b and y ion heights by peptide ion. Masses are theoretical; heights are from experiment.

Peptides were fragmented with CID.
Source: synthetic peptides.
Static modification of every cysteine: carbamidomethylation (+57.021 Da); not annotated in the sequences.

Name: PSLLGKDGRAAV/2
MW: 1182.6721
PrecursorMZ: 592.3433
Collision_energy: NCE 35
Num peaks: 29
185.092 6 b2
189.123 1 y2
260.160 1 y3
298.176 31 b3
356.205 1 b7²⁺
358.706 1 y7²⁺
387.217 5 y8²⁺
411.260 13 b4
416.262 2 y4
443.759 9 y9²⁺
462.767 9 b9²⁺
468.282 3 b5
473.283 69 y5
498.285 9 b10²⁺
500.301 33 y10²⁺
533.804 44 b11²⁺
543.817 33 y11²⁺
588.310 2 y6
596.377 2 b6
711.404 17 b7
716.405 19 y7
768.425 1 b8
773.426 100 y8
886.510 33 y9
924.526 1 b9
995.563 1 b10
999.595 6 y10
1066.600 1 b11
1086.627 3 y11

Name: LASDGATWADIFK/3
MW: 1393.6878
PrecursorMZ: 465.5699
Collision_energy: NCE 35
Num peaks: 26
147.113 7 y1
185.128 12 b2
204.136 1 y3²⁺
261.650 3 y4²⁺
272.160 3 b3
294.181 18 y2
297.168 12 y5²⁺
387.187 16 b4
390.208 92 y6²⁺
407.265 12 y3
440.732 83 y7²⁺
444.209 39 b5
476.250 5 y8²⁺
504.761 9 y9²⁺
515.246 25 b6
522.292 48 y4
562.275 6 y10²⁺
593.329 100 y5
605.791 6 y11²⁺
616.294 31 b7
641.309 6 y12²⁺
779.409 53 y6
802.373 4 b8
873.410 1 b9
880.456 6 y7
988.437 2 b10

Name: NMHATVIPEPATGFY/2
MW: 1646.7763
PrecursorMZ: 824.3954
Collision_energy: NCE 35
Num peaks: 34
246.091 1 b2
329.150 3 y2
383.150 1 b3
384.197 1 b7²⁺
386.171 1 y3
454.187 1 b4
487.219 2 y4
497.245 1 b9²⁺
545.771 1 b10²⁺
555.234 1 b5
558.256 2 y5
581.290 1 b11²⁺
631.814 3 b12²⁺
654.303 27 b6
655.309 42 y6
660.324 5 b13²⁺
701.854 4 y13²⁺
733.858 34 b14²⁺
767.374 100 y14²⁺
767.387 100 b7
784.351 5 y7
864.440 2 b8
881.404 98 y8
993.482 30 b9
994.488 41 y9
1090.535 2 b10
1093.556 2 y10
1161.572 10 b11
1194.604 1 y11
1262.620 6 b12
1265.641 1 y12
1319.641 7 b13
1402.700 1 y13
1466.710 1 b14

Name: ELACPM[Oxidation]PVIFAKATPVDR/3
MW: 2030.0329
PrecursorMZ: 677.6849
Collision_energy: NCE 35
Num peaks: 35
243.134 1 b2
290.146 1 y2
314.171 1 b3
329.680 1 y6²⁺
389.214 1 y3
393.727 1 y7²⁺
429.246 1 y8²⁺
474.202 2 b4
486.267 1 y4
502.780 5 y9²⁺
559.322 1 y10²⁺
571.254 1 b5
587.315 1 y5
608.856 1 y11²⁺
657.382 10 y12²⁺
658.352 4 y6
718.290 1 b6
722.870 1 b13²⁺
730.900 2 y13²⁺
773.394 1 b14²⁺
779.427 100 y14²⁺
815.343 1 b7
821.920 1 b15²⁺
857.484 3 y8
859.442 11 y15²⁺
871.454 1 b16²⁺
894.960 11 y16²⁺
928.968 1 b17²⁺
951.502 1 y17²⁺
1004.552 1 y9
1027.495 1 b9
1117.636 1 y10
1174.563 1 b10
1245.601 1 b11
1313.758 1 y12

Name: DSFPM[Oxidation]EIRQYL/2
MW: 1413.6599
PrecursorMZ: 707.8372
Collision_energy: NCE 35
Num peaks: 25
203.066 1 b2
295.165 3 y2
350.135 1 b3
411.229 1 y6²⁺
423.224 1 y3
447.187 1 b4
484.747 1 y7²⁺
533.273 100 y8²⁺
560.758 8 b9²⁺
579.325 26 y4
594.223 1 b5
606.808 33 y9²⁺
642.290 49 b10²⁺
650.324 1 y10²⁺
692.409 4 y5
723.265 1 b6
821.452 4 y6
836.349 13 b7
968.487 2 y7
992.451 5 b8
1065.540 19 y8
1120.509 7 b9
1212.608 1 y9
1283.573 1 b10
1299.640 1 y10

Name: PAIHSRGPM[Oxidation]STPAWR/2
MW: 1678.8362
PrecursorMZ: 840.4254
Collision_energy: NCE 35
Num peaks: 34
282.181 3 b3
360.201 3 b7²⁺
361.198 5 y2
419.240 22 b4
432.235 5 y3
432.705 5 y7²⁺
481.232 4 y8²⁺
482.245 7 b9²⁺
506.272 21 b5
529.288 85 y4
576.285 9 b11²⁺
587.793 9 y10²⁺
630.336 36 y5
631.309 19 y11²⁺
660.330 35 b13²⁺
662.373 100 b6
699.838 23 y12²⁺
717.368 37 y6
719.395 23 b7
753.370 27 b14²⁺
756.380 16 y13²⁺
816.448 42 b8
864.403 9 y7
961.456 13 y8
963.483 10 b9
1018.477 66 y9
1050.515 20 b10
1151.563 21 b11
1174.579 8 y10
1248.615 3 b12
1261.611 2 y11
1319.652 11 b13
1398.670 1 y12
1505.732 54 b14

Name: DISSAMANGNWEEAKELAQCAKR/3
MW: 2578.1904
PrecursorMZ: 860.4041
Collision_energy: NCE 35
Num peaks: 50
267.644 1 y4²⁺
303.214 1 y2
316.150 3 b3
367.192 1 y6²⁺
374.251 1 y3
403.182 1 b4
474.219 5 b5
488.256 2 y8²⁺
534.282 2 y4
552.303 2 y9²⁺
605.260 5 b6
652.343 2 y11²⁺
662.340 2 y5
676.297 5 b7
716.864 3 y12²⁺
733.377 4 y6
790.340 5 b8
802.854 8 b15²⁺
809.904 3 y13²⁺
846.461 5 y7
847.361 4 b9
866.925 1 y14²⁺
867.375 1 b16²⁺
895.436 44 y15²⁺
923.917 1 b17²⁺
952.458 74 y16²⁺
959.436 1 b18²⁺
961.404 1 b10
975.504 3 y8
987.976 100 y17²⁺
1023.465 1 b19²⁺
1053.496 89 y18²⁺
1089.015 31 y19²⁺
1103.481 1 b20²⁺
1103.599 1 y9
1132.531 21 y20²⁺
1138.999 2 b21²⁺
1147.484 1 b11
1174.636 1 y10
1176.047 35 y21²⁺
1203.047 2 b22²⁺
1232.589 1 y22²⁺
1276.526 1 b12
1303.679 1 y11
1405.569 1 b13
1432.721 1 y12
1476.606 1 b14
1618.801 1 y13
1733.744 1 b16
1846.828 1 b17

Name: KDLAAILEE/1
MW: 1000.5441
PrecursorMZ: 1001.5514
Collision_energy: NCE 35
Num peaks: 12
357.213 8 b3
390.187 1 y3
428.250 6 b4
499.287 16 b5
503.271 1 y4
574.308 1 y5
612.372 72 b6
645.345 1 y6
725.456 76 b7
758.429 4 y7
854.498 100 b8
873.456 2 y8

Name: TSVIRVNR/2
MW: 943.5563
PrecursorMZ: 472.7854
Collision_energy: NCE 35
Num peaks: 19
175.119 55 y1
189.087 19 b2
272.669 4 y4²⁺
279.174 1 b5²⁺
288.155 13 b3
289.162 15 y2
329.211 12 y5²⁺
378.746 21 y6²⁺
385.730 2 b7²⁺
388.230 47 y3
401.239 10 b4
422.262 21 y7²⁺
544.331 6 y4
557.341 30 b5
656.409 13 b6
657.415 11 y5
756.484 2 y6
770.452 100 b7
843.516 1 y7

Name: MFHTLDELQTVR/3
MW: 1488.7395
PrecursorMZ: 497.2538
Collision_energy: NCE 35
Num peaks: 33
175.119 6 y1
188.121 1 y3²⁺
252.150 11 y4²⁺
259.115 1 b4²⁺
274.187 12 y2
279.116 2 b2
308.692 15 y5²⁺
315.657 1 b5²⁺
373.171 19 b6²⁺
373.214 19 y6²⁺
375.235 83 y3
416.175 3 b3
430.727 3 y7²⁺
437.692 24 b7²⁺
503.294 100 y4
517.223 1 b4
537.793 1 y9²⁺
558.263 71 b9²⁺
606.323 4 y10²⁺
608.787 12 b10²⁺
616.378 14 y5
630.307 6 b5
658.321 3 b11²⁺
679.857 14 y11²⁺
745.334 18 b6
745.420 18 y6
860.447 2 y7
874.376 43 b7
973.531 1 y8
987.460 14 b8
1074.579 1 y9
1115.519 1 b9
1216.567 1 b10